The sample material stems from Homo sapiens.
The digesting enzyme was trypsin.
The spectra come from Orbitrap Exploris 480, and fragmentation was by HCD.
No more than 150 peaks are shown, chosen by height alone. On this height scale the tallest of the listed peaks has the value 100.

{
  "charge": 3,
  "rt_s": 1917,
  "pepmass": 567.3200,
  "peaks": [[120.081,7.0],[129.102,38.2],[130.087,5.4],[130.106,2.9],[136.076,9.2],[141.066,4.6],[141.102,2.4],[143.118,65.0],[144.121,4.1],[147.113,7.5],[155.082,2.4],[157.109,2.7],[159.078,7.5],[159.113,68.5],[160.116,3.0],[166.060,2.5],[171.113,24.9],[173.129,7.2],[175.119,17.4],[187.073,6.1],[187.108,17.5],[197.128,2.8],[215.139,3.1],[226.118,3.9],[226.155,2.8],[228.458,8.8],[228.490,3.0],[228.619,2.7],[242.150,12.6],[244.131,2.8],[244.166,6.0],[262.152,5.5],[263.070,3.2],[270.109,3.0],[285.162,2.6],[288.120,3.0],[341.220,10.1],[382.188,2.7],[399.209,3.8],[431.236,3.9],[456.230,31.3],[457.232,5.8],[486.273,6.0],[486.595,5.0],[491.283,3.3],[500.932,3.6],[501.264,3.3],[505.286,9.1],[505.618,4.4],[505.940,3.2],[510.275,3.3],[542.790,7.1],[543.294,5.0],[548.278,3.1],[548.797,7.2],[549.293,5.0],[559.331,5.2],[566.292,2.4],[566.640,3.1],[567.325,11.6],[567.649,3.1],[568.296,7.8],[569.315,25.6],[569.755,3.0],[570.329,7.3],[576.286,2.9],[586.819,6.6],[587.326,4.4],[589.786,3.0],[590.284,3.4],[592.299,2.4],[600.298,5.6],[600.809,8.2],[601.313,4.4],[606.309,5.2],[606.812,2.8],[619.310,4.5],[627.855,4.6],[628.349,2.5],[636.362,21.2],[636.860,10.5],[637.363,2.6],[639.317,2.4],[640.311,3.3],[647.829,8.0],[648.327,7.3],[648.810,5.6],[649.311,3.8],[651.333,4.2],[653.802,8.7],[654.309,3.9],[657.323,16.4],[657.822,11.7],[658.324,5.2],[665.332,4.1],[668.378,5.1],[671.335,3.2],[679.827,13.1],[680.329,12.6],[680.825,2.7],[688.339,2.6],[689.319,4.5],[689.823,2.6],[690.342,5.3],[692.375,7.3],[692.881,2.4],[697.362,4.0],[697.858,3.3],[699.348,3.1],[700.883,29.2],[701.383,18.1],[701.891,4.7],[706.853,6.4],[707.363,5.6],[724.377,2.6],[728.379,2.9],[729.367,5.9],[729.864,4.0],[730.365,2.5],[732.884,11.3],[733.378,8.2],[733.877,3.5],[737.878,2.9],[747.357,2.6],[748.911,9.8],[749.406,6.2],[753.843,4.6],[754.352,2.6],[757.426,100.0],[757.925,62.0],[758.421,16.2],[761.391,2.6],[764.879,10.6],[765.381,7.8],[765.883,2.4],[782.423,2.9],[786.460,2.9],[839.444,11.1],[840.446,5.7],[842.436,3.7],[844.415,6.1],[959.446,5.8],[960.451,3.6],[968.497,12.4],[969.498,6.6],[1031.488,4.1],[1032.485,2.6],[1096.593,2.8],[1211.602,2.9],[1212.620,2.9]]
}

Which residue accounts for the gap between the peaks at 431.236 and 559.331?
Measured gap 128.095 versus residue mass 128.095: a match to lysine (K).

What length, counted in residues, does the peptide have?
14 residues long.

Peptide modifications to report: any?
No, there is none to report.

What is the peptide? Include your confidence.
SVLEVRTENLKQQR
Probability: 99%
Other candidates: none

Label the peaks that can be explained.
157.109 → y1-H2O
159.113 → a2
160.116 → a2 13C
175.119 → y1
187.108 → b2
431.236 → y3
505.286 → y12(3+)
505.618 → y12(3+) 13C
559.331 → y4
627.855 → y10-NH3(2+)
636.362 → y10(2+)
636.860 → y10(2+) 13C
637.363 → y10(2+) 13C2
692.375 → y11-NH3(2+)
692.881 → y11-NH3(2+) 13C
700.883 → y11(2+)
701.383 → y11(2+) 13C
701.891 → y11(2+) 13C2
748.911 → y12-NH3(2+)
757.426 → y12(2+)
757.925 → y12(2+) 13C
758.421 → y12(2+) 13C2
786.460 → y6
Probably mixed in: GIAVM[+15.9949]DKEGNVLGHSR, 3+, precursor 566.96. Ions: b2 171.113, b3 242.150, y2 262.152, b4 341.220, y3 399.209, y4 456.230, y5 569.315, y7 782.423, y8 839.444, y9 968.497, b10 1031.488, y10 1096.593